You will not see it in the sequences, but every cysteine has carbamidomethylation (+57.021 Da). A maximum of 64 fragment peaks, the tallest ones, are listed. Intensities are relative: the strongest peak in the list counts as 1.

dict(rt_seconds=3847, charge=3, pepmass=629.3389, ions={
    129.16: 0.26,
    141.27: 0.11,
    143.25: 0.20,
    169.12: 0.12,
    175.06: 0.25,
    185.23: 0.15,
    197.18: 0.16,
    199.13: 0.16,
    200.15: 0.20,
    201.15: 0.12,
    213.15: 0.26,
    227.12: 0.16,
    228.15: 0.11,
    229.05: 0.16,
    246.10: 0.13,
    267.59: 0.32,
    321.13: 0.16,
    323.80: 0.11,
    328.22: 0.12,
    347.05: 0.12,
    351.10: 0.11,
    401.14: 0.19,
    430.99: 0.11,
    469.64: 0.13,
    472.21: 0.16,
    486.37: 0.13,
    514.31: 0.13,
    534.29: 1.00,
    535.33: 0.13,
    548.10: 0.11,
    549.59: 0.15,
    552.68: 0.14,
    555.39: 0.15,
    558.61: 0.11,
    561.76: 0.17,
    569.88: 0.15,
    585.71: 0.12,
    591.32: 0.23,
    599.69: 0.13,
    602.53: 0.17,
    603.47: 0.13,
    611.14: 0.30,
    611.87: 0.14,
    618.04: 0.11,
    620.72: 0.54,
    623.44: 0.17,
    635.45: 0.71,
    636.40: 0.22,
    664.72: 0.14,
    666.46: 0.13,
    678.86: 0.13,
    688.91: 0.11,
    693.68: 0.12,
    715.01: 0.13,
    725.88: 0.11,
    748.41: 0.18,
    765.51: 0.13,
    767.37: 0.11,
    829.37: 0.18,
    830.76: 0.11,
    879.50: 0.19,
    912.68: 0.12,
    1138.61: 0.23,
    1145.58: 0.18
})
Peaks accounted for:
534.29	y(4)
635.45	y(5)
267.59	y(4)^2
175.06	y(1)
1138.61	b(11)
636.40	y(5) M+1
401.14	b(4)
748.41	y(6)
829.37	y(15)^2
1145.58	y(10)
623.44	precursor-H2O^3
321.13	y(2)-NH3
472.21	a(5)
229.05	b(2)
569.88	b(11)^2
535.33	y(4) M+1
725.88	b(14)^2
Potential peptides:
#1 LN(+0.98)DGVKLPDANITPVYR, 98%
Molecular formula: C84H136N22O27 | Error: +0.2 ppm | Share of listed intensity explained: 38% | Bonds covered: 8 of 16 | Neutral mass: 1884.995 Da

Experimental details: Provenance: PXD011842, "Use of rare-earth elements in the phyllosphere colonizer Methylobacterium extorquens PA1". Sample species: Methylorubrum extorquens PA1. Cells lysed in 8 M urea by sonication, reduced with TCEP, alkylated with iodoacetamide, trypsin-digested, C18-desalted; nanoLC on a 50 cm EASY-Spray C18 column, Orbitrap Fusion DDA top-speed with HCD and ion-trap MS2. Sample details: strain: PA1; material: bacterial cells; setting: in planta (Arabidopsis thaliana phyllosphere). The proteins were cleaved with trypsin. Precursors were fragmented using HCD; instrument: Orbitrap Fusion. Expect fragment mass errors of up to 0.5 m/z.